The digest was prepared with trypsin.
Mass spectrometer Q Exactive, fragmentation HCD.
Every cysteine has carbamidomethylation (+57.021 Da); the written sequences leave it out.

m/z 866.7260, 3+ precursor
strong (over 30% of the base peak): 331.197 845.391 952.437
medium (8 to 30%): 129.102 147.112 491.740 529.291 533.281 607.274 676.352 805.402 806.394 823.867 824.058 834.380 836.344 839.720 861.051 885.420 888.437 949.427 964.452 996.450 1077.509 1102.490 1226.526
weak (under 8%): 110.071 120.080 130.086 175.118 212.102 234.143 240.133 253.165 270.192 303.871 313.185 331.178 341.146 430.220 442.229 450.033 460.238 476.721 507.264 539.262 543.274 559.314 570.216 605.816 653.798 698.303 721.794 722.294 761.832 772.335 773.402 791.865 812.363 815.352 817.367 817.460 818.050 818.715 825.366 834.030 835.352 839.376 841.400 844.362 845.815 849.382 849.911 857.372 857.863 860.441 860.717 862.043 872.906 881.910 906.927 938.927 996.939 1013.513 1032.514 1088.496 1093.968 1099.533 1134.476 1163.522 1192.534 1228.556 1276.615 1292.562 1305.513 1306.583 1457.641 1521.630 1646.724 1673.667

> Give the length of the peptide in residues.
Peptide length = 21 residues.

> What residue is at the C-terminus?
Lysine, K.

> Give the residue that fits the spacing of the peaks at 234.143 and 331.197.
The interval measures 97.054 and matches proline (P), residue mass 97.053.

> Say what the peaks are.
147.11 = y1, 234.14 = y2, 331.20 = y3, 460.24 = y4, 607.27 = y5, 722.29 = y6, 836.34 = y7, 949.43 = y8, 1077.51 = y9, 539.26 = y9++, 1192.53 = y10, 1306.58 = y11, 653.80 = y11++, 1646.72 = y14, 823.87 = y14++, 270.19 = b2, 430.22 = b3, 529.29 = b4, 676.35 = b5, 805.40 = b6, 952.44 = b7, 476.72 = b7++, 1163.52 = b9, 1292.56 = b10, 1521.63 = b12, 825.37 = b13++, 881.91 = b14++, 938.93 = b15++, 996.45 = b16++, 1134.48 = b18++, 1226.53 = b20++, 129.10 = y1-H2O, 130.09 = y1-NH3, 313.19 = y3-H2O, 442.23 = y4-H2O, 543.27 = y5-CH4SO, 885.42 = y8-CH4SO, 507.26 = y9-CH4SO++, 791.87 = y14-CH4SO++, 815.35 = y14-NH3++, 253.17 = b2-NH3, 888.44 = b7-CH4SO, 1099.53 = b9-CH4SO, 1457.64 = b12-CH4SO, 872.91 = b14-H2O++, 845.39 = precursor-CH4SO+++, 860.72 = precursor-H2O+++, 861.05 = precursor-NH3+++, 212.10 = int PN, 341.15 = int PNE, 570.22 = int PNEND, 698.30 = int PNENDK, 120.08 = Imm-F

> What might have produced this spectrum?
LRCVFEM(+15.99)PNENDKLNDM(+15.99)EPSK [high]

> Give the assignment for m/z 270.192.
Ion: b2. m/z: 270.192. Corresponds to the first 2 residues (LR), charge 1+.

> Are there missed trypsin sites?
The number of missed sites is 2: after R2 and K13.